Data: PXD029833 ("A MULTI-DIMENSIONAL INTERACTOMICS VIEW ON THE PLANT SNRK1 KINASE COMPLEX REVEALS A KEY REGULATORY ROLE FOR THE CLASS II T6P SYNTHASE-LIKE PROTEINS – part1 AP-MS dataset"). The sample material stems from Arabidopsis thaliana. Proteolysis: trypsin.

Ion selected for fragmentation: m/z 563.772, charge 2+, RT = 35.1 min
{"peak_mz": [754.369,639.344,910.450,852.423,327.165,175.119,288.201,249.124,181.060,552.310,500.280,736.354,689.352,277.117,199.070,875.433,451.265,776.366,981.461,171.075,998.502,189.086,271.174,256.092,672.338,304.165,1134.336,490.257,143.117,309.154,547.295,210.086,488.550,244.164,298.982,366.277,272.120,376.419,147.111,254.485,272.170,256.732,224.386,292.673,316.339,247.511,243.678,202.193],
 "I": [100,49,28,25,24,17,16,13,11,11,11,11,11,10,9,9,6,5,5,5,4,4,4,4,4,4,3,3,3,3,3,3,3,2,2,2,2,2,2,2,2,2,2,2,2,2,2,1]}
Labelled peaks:
mz,ion
175.119,y(1)+ +R
288.201,y(2)+ +L
451.265,y(3)+ +Y
552.310,y(4)+ +T
639.344,y(5)+ +S
754.369,y(6)+ +D
910.450,y(8)+ +GV
271.174,y(2)-NH3+
736.354,y(6)-H2O+
199.070,b(2)-H2O+
256.092,b(3)-H2O+
189.086,a(2)+
Leading candidate: ESGVDSTYLR
Estimated confidence: near certain, 99%
Modifications: none
Formula: C47H75N13O19
Theoretical neutral mass: 1125.5302 Da
Intensity explained: 58%
Cleavages seen: 7 of 9
Neutral mass: 1125.529 Da
Order taken from the database: E1-S2, G3-V4
Looks chimeric with: FEYQAEVSR, 2+, precursor 564.77. Ions: b(2)+ 277.117, y(4)+ 490.257, y(6)+ 689.352, y(7)+ 852.423, y(8)+ 981.461